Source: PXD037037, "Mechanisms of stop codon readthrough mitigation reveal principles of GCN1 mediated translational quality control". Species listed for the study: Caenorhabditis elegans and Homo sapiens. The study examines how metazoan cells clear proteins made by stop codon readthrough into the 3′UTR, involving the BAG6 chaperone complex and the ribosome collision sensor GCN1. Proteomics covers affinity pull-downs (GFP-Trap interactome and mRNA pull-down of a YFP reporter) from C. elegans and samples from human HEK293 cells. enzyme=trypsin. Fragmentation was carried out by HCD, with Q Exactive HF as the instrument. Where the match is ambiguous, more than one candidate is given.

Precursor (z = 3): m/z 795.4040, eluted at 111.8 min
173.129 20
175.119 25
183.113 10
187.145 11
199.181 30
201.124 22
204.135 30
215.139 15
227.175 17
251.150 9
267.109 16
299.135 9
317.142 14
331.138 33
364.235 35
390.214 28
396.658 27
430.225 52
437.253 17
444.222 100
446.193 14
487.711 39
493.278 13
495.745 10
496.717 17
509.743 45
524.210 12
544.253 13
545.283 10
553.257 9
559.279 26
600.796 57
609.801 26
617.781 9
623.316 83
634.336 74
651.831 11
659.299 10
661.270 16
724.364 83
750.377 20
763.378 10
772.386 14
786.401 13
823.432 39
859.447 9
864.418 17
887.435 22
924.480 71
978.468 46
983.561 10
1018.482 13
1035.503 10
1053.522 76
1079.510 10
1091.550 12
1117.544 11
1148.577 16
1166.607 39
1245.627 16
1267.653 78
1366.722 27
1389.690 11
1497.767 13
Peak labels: y1 = 175.119; y3 = 437.253; y5 = 623.316; y6 = 724.364; y7 = 823.432; y8 = 924.480; y9 = 1053.522; y10 = 1166.607; y11 = 1267.653; y11²⁺ = 634.336; y12 = 1366.722; y13 = 1497.767; y19²⁺ = 1079.510; b2 = 227.175; b3 = 364.235; b4 = 493.278; b7 = 750.377; b8 = 887.435; b8²⁺ = 444.222; b9 = 1018.482; b9²⁺ = 509.743; b10 = 1117.544; b10²⁺ = 559.279; b11²⁺ = 609.801; y9-H2O = 1035.503; b11-H2O²⁺ = 600.796; b14-H2O²⁺ = 772.386; a2 = 199.181; a8 = 859.447; VT-CO internal = 173.129; VT-H2O internal = 183.113; TL-CO internal = 187.145; VT internal = 201.124; TL internal = 215.139; LH internal = 251.150; HE internal = 267.109
Ranking:
- ILHEAEGHMVTLETVTGEVYR | 0.99
Mods: none; Molecular formula: C104H166N28O34S; Bond coverage: 15 of 20; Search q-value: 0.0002; From protein: Small nuclear ribonucleoprotein Sm D3 (snr-1, Q17348)